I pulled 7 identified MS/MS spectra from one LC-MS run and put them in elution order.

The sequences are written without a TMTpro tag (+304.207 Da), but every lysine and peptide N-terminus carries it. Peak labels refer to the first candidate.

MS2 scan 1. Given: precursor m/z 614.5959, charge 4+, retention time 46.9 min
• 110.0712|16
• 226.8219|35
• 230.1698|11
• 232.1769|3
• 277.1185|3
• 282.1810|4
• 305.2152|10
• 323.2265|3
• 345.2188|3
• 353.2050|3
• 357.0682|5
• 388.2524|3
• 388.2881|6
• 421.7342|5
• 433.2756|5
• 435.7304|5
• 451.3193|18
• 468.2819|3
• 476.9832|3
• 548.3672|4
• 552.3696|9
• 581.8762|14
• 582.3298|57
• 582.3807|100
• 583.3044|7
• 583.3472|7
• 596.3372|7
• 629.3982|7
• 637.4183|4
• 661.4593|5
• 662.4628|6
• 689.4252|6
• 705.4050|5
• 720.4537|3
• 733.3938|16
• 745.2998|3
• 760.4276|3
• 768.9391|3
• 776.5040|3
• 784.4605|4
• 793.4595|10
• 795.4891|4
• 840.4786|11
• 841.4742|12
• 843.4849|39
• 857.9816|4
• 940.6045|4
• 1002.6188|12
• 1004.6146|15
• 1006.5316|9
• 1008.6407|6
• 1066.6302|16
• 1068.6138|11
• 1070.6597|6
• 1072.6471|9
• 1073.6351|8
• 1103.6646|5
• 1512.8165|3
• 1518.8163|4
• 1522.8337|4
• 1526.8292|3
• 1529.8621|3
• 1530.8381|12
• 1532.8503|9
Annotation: 451.3193 is y1; 552.3696 is y2; 689.4252 is y3; 345.2188 is y3^2+; 793.4595 is y11^2+; 433.2756 is b1; 596.3372 is b2; 733.3938 is b3; 435.7304 is b4^2+; 784.4605 is y11-18^2+; 705.4050 is a3; 110.0712 is imm(H); 305.2152 is intact tag
Match: QYHHPLAIHLDHHTK [0.99]

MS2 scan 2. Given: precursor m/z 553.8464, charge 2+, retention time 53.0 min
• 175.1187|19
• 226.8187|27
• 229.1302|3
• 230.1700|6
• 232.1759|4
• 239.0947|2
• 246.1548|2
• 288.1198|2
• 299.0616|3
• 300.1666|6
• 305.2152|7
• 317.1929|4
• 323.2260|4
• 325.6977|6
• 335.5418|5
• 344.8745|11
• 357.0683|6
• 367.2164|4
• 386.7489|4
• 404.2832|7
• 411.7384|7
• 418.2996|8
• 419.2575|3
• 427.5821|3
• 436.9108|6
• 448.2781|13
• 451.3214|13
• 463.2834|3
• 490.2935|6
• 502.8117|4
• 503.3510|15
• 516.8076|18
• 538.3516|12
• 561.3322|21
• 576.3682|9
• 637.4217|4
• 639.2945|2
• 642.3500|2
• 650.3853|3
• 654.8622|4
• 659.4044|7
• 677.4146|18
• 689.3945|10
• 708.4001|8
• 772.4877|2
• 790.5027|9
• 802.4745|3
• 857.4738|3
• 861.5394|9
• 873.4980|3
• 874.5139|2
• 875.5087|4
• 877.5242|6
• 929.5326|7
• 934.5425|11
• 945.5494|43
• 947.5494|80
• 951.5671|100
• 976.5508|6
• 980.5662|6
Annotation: 175.1187 is y1; 246.1548 is y2; 317.1929 is y3; 689.3945 is y7; 418.2996 is b1; 576.3682 is b3; 677.4146 is b4; 790.5027 is b5; 861.5394 is b6; 229.1302 is y2-17; 300.1666 is y3-17; 659.4044 is b4-18; 772.4877 is b5-18; 305.2152 is intact tag
Match: LSATLAAR [0.99]

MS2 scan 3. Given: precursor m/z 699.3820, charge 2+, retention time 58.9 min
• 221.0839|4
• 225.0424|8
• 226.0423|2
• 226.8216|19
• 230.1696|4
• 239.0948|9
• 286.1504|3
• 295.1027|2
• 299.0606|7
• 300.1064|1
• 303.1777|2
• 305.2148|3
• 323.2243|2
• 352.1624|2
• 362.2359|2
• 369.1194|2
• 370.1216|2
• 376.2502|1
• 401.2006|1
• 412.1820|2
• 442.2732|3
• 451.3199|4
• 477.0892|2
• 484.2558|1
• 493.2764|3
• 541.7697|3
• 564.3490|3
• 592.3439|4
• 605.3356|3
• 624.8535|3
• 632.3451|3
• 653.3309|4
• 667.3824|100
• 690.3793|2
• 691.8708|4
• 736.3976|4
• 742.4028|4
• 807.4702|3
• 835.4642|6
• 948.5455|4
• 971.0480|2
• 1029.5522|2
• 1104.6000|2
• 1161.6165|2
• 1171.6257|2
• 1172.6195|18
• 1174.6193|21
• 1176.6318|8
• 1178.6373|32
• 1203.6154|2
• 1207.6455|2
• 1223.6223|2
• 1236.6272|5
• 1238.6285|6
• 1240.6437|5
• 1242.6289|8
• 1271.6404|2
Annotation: 303.1777 is y2; 362.2359 is b1; 493.2764 is b2; 592.3439 is b3; 736.3976 is b5; 835.4642 is b6; 948.5455 is b7; 286.1504 is y2-17; 564.3490 is a3; 807.4702 is a6; 667.3824 is precursor-64^2+; 690.3793 is precursor-18^2+; 305.2148 is intact tag
Match: GMVGSVLM(ox)QR [0.90]

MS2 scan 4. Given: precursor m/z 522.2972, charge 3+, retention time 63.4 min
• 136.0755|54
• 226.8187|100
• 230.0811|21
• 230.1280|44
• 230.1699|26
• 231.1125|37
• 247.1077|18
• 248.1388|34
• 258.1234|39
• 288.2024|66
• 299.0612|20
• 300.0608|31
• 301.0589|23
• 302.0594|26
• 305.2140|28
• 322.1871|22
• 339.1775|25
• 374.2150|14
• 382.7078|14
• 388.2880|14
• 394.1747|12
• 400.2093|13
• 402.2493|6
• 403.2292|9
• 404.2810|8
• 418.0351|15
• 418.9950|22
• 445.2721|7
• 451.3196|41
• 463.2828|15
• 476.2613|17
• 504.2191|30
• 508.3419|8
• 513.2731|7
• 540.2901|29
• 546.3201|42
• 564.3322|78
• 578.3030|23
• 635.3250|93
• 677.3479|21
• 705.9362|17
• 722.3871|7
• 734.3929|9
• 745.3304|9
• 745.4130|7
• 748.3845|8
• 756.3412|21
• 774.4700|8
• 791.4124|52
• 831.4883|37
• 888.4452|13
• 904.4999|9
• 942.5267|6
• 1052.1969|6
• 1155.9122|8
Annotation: 374.2150 is y4; 578.3030 is y6; 635.3250 is y7; 734.3929 is y8; 791.4124 is y9; 904.4999 is y10; 463.2828 is b2; 564.3322 is b3; 774.4700 is b5; 831.4883 is b6; 445.2721 is b2-18; 546.3201 is b3-18; 305.2140 is intact tag
Match: ASTPLGVGGFGAAR [0.99]

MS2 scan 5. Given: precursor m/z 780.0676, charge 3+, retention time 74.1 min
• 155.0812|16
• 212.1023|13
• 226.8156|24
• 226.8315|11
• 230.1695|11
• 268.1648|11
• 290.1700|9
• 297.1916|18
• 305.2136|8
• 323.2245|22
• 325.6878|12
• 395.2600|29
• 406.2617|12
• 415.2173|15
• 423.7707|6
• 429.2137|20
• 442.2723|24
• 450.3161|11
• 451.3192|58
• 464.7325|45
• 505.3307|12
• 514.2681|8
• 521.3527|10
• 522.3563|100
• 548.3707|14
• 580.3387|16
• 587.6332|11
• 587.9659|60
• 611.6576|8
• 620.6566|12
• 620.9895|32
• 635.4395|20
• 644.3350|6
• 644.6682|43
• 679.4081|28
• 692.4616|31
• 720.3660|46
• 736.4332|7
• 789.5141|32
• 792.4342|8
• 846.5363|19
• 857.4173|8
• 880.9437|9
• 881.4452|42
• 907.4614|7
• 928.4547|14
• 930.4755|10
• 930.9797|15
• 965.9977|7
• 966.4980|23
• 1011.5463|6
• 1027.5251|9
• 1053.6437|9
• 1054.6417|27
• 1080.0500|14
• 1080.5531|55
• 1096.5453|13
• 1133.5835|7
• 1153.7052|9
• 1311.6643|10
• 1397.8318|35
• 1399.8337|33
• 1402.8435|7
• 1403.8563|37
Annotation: 792.4342 is y7; 907.4614 is y8; 1311.6643 is y12; 442.2723 is b1; 290.1700 is b2^2+; 325.6878 is b3^2+; 928.4547 is b5; 464.7325 is b5^2+; 1027.5251 is b6; 514.2681 is b6^2+; 305.2136 is intact tag
Match: HHAYDVGSFLDNYGIAVR [0.90]

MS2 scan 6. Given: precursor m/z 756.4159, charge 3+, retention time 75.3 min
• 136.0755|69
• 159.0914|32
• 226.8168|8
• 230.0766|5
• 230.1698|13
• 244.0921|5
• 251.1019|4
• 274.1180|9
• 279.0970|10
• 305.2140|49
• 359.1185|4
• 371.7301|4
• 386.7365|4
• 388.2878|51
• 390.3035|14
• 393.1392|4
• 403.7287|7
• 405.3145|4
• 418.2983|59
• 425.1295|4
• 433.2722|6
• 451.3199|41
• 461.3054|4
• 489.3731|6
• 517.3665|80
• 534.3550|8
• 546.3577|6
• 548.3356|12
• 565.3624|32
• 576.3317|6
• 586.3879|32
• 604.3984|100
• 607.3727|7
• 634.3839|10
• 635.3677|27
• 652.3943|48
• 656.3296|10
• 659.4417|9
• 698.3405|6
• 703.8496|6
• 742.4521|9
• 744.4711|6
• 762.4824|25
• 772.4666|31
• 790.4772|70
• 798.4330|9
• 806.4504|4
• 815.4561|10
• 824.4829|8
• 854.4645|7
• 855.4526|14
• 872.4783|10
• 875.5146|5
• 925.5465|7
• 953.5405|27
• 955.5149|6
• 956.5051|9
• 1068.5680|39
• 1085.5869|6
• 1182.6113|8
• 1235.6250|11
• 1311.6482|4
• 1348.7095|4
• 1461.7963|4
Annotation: 451.3199 is y1; 806.4504 is y4; 403.7287 is y4^2+; 433.2722 is b1; 546.3577 is b2; 659.4417 is b3; 875.5146 is b5; 1235.6250 is b8; 1348.7095 is b9; 1461.7963 is b10; 534.3550 is y2-64; 742.4521 is y4-64; 371.7301 is y4-64^2+; 305.2140 is intact tag
Match: QLLTDNMDILHAM(ox)K [0.90]

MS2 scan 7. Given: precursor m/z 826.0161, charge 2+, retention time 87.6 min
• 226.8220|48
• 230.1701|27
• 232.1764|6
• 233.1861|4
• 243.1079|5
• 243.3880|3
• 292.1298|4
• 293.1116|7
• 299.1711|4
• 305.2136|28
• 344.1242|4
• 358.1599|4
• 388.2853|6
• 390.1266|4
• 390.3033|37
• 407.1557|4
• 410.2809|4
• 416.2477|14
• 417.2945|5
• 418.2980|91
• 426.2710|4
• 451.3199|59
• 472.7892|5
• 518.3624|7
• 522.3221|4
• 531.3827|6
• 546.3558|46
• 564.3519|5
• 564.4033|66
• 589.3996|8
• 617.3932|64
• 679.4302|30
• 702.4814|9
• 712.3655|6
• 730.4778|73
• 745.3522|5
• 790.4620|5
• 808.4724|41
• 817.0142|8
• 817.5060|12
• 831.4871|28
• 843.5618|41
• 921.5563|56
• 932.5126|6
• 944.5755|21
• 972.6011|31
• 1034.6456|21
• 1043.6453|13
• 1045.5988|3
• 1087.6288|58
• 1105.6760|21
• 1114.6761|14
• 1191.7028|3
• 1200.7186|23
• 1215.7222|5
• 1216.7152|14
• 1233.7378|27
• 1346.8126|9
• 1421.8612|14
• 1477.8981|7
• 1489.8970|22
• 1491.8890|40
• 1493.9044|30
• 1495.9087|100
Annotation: 451.3199 is y1; 564.4033 is y2; 679.4302 is y3; 808.4724 is y4; 921.5563 is y5; 1034.6456 is y6; 1105.6760 is y7; 1233.7378 is y8; 418.2980 is b1; 546.3558 is b2; 617.3932 is b3; 730.4778 is b4; 843.5618 is b5; 972.6011 is b6; 1087.6288 is b7; 1200.7186 is b8; 790.4620 is y4-18; 1215.7222 is y8-18; 1216.7152 is y8-17; 390.3033 is a1; 518.3624 is a2; 589.3996 is a3; 702.4814 is a4; 817.0142 is precursor-18^2+; 817.5060 is precursor-17^2+; 358.1599 is IED internal; 426.2710 is QAII internal; 305.2136 is intact tag
Match: IQAIIEDIK [0.99]

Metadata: The proteins had been digested by trypsin. Data acquired on Orbitrap Fusion Lumos.